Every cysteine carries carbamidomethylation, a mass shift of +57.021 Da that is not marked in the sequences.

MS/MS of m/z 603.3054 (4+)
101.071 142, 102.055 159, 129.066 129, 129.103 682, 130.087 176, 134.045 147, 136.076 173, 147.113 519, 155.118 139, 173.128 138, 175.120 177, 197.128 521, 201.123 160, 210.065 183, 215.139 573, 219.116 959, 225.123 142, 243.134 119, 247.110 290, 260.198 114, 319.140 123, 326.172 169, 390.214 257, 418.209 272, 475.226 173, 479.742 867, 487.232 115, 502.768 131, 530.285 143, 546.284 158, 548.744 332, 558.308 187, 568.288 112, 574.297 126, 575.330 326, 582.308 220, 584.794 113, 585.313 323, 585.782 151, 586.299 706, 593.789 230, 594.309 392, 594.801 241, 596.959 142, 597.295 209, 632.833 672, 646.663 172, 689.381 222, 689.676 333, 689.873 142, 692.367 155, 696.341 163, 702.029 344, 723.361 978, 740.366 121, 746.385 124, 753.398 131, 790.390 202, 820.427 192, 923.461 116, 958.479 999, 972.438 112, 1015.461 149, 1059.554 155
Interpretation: EITEREM(ox)QLTSQKQTMEALK, 99%
Mass error: +1.9 ppm
Bond coverage: 11 of 19
Measured neutral mass: 2409.192 Da
Labelled peaks: y1 +K at 147.113, y2 +L at 260.198, y6 at 692.367, y7 +Q at 820.427, y10^2 +SQK at 582.308, y11^2 +T at 632.833, y12^2 +L at 689.381, y13^2 +Q at 753.398, y16^3 +REM(ox) at 646.663, y17^3 +E at 689.676, y18^3 +T at 723.361, b2 +EI at 243.134, y1-H2O at 129.103, y1-NH3 at 130.087, y5-NH3 at 574.297, y9-NH3 at 1059.554, y9-NH3^2 at 530.285, b2-H2O at 225.123, b3-H2O at 326.172, b6-H2O at 740.366, b8-H2O at 1015.461, a1 at 102.055, a2 at 215.139, immonium Q at 101.071

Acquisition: Source species: Homo sapiens. The enzyme used for digestion was trypsin. Fragmentation by HCD.